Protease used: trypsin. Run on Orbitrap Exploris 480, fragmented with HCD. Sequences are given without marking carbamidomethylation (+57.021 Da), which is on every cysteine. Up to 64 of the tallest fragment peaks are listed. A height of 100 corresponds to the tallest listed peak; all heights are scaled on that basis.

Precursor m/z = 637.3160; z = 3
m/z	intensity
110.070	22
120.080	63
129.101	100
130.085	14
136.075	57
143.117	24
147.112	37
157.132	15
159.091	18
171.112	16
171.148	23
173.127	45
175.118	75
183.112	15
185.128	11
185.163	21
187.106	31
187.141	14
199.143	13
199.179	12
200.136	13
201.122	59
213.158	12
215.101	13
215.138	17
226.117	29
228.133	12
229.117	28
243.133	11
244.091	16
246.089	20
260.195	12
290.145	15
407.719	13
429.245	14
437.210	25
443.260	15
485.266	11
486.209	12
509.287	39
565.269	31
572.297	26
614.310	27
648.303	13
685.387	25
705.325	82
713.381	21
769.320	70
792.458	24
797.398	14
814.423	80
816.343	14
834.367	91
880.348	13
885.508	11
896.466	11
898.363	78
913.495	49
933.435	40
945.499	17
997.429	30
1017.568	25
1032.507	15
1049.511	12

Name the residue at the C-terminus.
R = arginine.

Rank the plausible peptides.
1) SLKNELEVVEGM[Oxidation]QFDR (confident)

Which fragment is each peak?
834.37 -> y7-CH4SO+, 705.33 -> y6-CH4SO+, 814.42 -> b7+, 898.36 -> y7+, 175.12 -> y1+, 769.32 -> y6+, 120.08 -> F immonium, 201.12 -> b2+, 913.50 -> b8+, 173.13 -> a2+, 933.44 -> y8-CH4SO+, 565.27 -> y4+, 997.43 -> y8+, 229.12 -> int(EV), 572.30 -> b5+, 437.21 -> y3+, 685.39 -> b6+, 171.15 -> int(VV-CO), 215.14 -> int(EL-CO), 244.09 -> int(NE), 183.11 -> b2-H2O+, 290.15 -> y2+, 1032.51 -> y9-CH4SO+, 443.26 -> b4+, 797.40 -> b7-NH3+, 648.30 -> y5-CH4SO+, 199.14 -> int(VV), 880.35 -> y7-H2O+, 407.72 -> b7++, 243.13 -> int(EL), 896.47 -> b8-NH3+, 485.27 -> int(LKNE)

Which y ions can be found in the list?
y1, y2, y3, y4, y6, y7 and y8.

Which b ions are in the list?
b2, b4, b5, b6, b7 and b8.